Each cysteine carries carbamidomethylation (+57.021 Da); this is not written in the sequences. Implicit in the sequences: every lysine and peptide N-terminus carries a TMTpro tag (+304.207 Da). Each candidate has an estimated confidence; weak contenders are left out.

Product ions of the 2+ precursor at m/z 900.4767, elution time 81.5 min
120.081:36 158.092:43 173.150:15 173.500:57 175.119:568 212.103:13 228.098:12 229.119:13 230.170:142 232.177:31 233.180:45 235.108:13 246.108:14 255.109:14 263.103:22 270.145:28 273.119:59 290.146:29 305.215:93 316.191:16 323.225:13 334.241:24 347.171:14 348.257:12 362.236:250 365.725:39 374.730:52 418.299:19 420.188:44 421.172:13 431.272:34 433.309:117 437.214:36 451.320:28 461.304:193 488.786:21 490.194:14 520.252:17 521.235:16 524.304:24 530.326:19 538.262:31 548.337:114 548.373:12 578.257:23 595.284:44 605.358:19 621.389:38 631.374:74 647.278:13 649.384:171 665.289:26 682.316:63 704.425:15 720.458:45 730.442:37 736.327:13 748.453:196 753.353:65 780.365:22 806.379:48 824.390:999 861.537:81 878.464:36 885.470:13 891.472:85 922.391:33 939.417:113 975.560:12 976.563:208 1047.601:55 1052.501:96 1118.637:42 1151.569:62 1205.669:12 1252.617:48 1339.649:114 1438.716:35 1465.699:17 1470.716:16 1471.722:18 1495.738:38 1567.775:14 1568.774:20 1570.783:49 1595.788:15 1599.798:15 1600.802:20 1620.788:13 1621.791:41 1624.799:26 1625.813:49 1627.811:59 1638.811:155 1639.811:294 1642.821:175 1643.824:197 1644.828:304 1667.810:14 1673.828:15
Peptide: GVSTVIDAASGTFDR
ID confidence: 0.99
Molecular formula: C71[13C]7H127N19[15N]2O27
Calculated mass: 1798.9386 Da
Cleavages seen: 14 of 14
Source protein: BCAS3 microtubule associated cell migration factor (Bcas3, A0A8I6GK77)
Organism: Rattus norvegicus
Measured neutral mass: 1798.939 Da
Assigned peaks: {"120.08": "F immonium", "158.09": "y1-NH3", "175.12": "y1", "228.10": "int. SGT-H2O", "229.12": "int. ID", "235.11": "int. FD-CO", "246.11": "int. SGT", "263.10": "int. FD", "273.12": "y2-NH3", "290.15": "y2", "305.22": "intact tag", "334.24": "a1", "362.24": "b1", "420.19": "y3-NH3", "421.17": "int. GTFD", "433.31": "a2", "437.21": "y3", "461.30": "b2", "520.25": "y4-H2O", "521.24": "y4-NH3", "530.33": "b3-H2O", "538.26": "y4", "548.34": "b3", "578.26": "y5-NH3", "595.28": "y5", "621.39": "a4", "631.37": "b4-H2O", "649.38": "b4", "665.29": "y6-NH3", "682.32": "y6", "720.46": "a5", "730.44": "b5-H2O", "736.33": "y7-NH3", "748.45": "b5", "753.35": "y7", "806.38": "y8-H2O", "824.39": "y8", "861.54": "b6", "891.47": "parent-H2O^2", "922.39": "y9-NH3", "939.42": "y9", "976.56": "b7", "1047.60": "b8", "1052.50": "y10", "1118.64": "b9", "1151.57": "y11", "1205.67": "b10", "1252.62": "y12", "1339.65": "y13", "1438.72": "y14"}

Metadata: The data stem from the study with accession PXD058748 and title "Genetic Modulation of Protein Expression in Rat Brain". The biological source of the sample is Rattus norvegicus. The sample: material: whole brain. The enzyme used for digestion was trypsin. Instrument: Orbitrap Fusion; fragmentation: HCD.